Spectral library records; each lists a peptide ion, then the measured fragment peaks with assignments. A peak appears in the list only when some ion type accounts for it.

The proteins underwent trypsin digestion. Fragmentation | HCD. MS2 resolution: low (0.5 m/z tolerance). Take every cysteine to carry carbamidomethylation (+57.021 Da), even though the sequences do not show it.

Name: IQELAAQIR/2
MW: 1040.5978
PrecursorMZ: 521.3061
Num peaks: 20
175.17 10 y1
214.23 3 a2
225.12 16 b2-NH3
242.18 34 b2
288.22 4 y2
354.28 7 b3-NH3
371.24 18 b3
416.40 7 y3
455.95 18 y8-H2O++
487.36 24 y4
558.43 28 y5
559.42 5 y5 iso1
671.51 37 y6
672.43 7 y6 iso1
782.55 4 y7-H2O
800.63 100 y7
801.61 19 y7 iso1
911.61 14 y8-NH3
912.55 3 y8-NH3 iso1
928.71 12 y8
Confidence: near certain

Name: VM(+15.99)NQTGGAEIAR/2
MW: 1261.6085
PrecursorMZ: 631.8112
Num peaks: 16
175.25 18 y1
246.18 22 y2
247.14 62 b2
359.18 13 y3
361.35 14 b3
488.31 21 y4
489.49 23 b4
559.57 10 y5
616.46 24 y6
673.53 91 y7
674.40 10 y7 iso1
774.57 100 y8
902.66 40 y9
999.55 16 b10-H2O or y10-NH3
1016.62 97 y10
1017.73 37 y10 iso1
Confidence: near certain

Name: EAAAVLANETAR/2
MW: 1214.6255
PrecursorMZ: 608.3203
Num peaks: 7
175.11 36 y1
201.12 34 b2
343.25 57 b4
590.47 81 y5
661.44 91 y6
774.49 100 y7
873.66 32 y8
Confidence: near certain

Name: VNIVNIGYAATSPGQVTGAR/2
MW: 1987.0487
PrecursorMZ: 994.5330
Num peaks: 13
214.19 96 b2
310.21 33 b3-NH3
327.36 72 b3
785.55 100 y8
1015.92 36 b10
1044.66 58 y11
1115.71 69 y12
1116.83 83 b11
1278.94 52 y13
1335.88 81 y14
1448.91 31 y15
1563.08 60 y16
1563.97 56 y16 iso1
Confidence: near certain